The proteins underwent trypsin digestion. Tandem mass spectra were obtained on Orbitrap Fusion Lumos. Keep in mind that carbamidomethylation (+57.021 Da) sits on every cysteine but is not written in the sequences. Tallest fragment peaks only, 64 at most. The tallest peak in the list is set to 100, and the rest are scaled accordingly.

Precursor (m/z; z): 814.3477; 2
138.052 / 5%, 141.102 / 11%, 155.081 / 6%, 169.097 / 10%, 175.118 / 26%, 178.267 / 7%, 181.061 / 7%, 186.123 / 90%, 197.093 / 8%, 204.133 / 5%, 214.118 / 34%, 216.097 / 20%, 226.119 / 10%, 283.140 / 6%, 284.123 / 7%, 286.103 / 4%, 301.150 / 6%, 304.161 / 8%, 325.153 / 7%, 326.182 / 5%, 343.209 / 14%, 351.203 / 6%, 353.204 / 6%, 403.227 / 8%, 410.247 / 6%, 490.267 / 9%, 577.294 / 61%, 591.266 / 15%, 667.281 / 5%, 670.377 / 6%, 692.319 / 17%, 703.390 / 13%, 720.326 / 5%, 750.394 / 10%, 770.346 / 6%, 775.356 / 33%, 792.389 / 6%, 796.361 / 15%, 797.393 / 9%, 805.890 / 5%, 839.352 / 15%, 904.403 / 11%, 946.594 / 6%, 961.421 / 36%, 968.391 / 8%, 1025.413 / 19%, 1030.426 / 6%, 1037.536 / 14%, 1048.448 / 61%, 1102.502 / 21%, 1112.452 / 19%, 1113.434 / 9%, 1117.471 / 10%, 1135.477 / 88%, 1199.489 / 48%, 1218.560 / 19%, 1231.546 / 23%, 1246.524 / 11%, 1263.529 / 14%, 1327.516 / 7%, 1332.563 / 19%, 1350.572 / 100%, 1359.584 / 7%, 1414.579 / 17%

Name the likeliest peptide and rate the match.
{"NVSQSSGEM(ox)DSSVER": 0.99}

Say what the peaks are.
[(175.118, "y1"), (304.161, "y2"), (403.227, "y3"), (490.267, "y4"), (577.294, "y5"), (692.319, "y6"), (839.352, "y7"), (968.391, "y8"), (1025.413, "y9"), (1112.452, "y10"), (1199.489, "y11"), (1414.579, "y13"), (214.118, "b2"), (301.150, "b3"), (775.356, "y7-64"), (904.403, "y8-64"), (961.421, "y9-64"), (1048.448, "y10-64"), (1135.477, "y11-64"), (1350.572, "y13-64"), (197.093, "b2-17"), (283.140, "b3-18"), (284.123, "b3-17"), (186.123, "a2")]

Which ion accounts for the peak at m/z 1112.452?
The signal at m/z 1112.452 corresponds to y10, namely the last 10 residues (SGEMDSSVER), charge 1+.

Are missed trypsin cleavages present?
Missed cleavages: none.

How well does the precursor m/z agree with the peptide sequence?
m/z calculated: 814.3468. Resulting error: +1.0 ppm.